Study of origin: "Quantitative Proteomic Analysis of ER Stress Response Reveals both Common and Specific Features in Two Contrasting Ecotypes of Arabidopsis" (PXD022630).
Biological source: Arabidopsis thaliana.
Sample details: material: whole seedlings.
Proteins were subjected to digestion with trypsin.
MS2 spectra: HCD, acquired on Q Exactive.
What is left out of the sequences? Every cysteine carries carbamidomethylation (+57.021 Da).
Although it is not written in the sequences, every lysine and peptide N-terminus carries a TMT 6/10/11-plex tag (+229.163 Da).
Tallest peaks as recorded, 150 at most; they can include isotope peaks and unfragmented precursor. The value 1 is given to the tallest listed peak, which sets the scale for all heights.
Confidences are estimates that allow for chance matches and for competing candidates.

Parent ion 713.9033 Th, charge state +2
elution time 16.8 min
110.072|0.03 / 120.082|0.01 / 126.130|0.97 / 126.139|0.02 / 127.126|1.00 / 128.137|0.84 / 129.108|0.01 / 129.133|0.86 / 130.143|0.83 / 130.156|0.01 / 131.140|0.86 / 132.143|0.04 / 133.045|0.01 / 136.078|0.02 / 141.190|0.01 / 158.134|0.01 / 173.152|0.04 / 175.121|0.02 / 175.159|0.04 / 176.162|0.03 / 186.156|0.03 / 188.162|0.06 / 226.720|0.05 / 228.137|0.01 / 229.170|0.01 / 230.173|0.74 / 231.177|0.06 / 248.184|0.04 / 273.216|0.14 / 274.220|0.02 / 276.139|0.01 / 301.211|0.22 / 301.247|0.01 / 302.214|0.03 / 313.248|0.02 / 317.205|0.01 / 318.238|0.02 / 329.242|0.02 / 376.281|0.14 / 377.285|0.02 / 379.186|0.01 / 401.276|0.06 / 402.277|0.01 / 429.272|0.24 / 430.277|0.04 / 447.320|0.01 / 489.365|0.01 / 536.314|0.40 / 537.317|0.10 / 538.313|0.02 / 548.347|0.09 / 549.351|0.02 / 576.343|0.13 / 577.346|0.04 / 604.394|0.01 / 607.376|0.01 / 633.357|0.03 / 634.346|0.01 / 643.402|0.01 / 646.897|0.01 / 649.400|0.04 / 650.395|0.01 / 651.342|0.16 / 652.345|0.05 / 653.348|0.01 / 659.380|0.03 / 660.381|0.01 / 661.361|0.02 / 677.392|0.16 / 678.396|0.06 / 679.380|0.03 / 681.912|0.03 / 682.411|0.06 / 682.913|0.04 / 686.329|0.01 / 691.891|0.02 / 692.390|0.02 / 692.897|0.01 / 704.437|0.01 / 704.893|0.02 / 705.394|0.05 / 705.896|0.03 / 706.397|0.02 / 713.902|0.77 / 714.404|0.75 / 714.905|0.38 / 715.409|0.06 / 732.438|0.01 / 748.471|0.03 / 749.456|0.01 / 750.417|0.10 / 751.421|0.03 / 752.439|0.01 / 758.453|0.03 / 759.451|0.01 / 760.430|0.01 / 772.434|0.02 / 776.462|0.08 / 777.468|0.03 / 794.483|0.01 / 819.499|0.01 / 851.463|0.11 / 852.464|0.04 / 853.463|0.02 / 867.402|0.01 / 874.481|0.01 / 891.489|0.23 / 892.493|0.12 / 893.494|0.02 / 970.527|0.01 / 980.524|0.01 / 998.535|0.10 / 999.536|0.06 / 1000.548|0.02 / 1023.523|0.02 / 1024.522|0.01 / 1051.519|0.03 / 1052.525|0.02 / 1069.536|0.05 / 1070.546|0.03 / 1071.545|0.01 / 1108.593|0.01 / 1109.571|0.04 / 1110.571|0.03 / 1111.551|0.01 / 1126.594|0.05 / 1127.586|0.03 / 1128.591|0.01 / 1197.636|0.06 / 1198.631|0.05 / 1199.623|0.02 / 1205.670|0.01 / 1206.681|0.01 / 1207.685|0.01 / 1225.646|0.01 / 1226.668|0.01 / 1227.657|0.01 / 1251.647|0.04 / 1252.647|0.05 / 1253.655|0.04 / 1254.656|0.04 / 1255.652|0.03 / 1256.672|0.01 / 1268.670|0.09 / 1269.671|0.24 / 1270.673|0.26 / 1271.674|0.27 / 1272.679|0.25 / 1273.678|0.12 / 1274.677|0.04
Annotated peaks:
mz,ion
120.082,imm F
126.130,reporter ion
127.126,reporter ion
128.137,reporter ion
129.133,reporter ion
130.143,reporter ion
131.140,reporter ion
132.143,reporter ion 13C
133.045,imm C(cam)
230.173,cleaved tag
231.177,cleaved tag 13C
273.216,a1
274.220,a1 13C
276.139,int(QF)
301.211,b1
302.214,b1 13C
376.281,y1
377.285,y1 13C
401.276,a2
402.277,a2 13C
429.272,b2
430.277,b2 13C
536.314,y2
537.317,y2 13C
538.313,y2 13C2
548.347,a3
549.351,a3 13C
576.343,b3
577.346,b3 13C
649.400,a4
650.395,a4 13C
651.342,y3
652.345,y3 13C
653.348,y3 13C2
659.380,b4-H2O
660.381,b4-H2O 13C
677.392,b4
678.396,b4 13C
704.893,p-H2O^2
705.394,p-NH3^2
705.896,p-NH3^2 13C
706.397,p-NH3^2 13C2
713.902,p^2
714.404,p^2 13C
714.905,p^2 13C2
715.409,p^2 13C3
748.471,a5
750.417,y4
751.421,y4 13C
758.453,b5-H2O
759.451,b5-H2O 13C
776.462,b5
777.468,b5 13C
851.463,y5
852.464,y5 13C
853.463,y5 13C2
891.489,b6
892.493,b6 13C
893.494,b6 13C2
980.524,y6-H2O
998.535,y6
999.536,y6 13C
1000.548,y6 13C2
1023.523,a7
1024.522,a7 13C
1051.519,b7
1052.525,b7 13C
1109.571,y7-NH3
1110.571,y7-NH3 13C
1126.594,y7
1127.586,y7 13C
1128.591,y7 13C2
Top hit: AQFTVDCK
Confidence: almost certain, 99%
Intensity explained: 81% | Bond coverage: 7 of 7 | Precursor neutral mass: 1425.792 Da | Residues the ladder does not order: none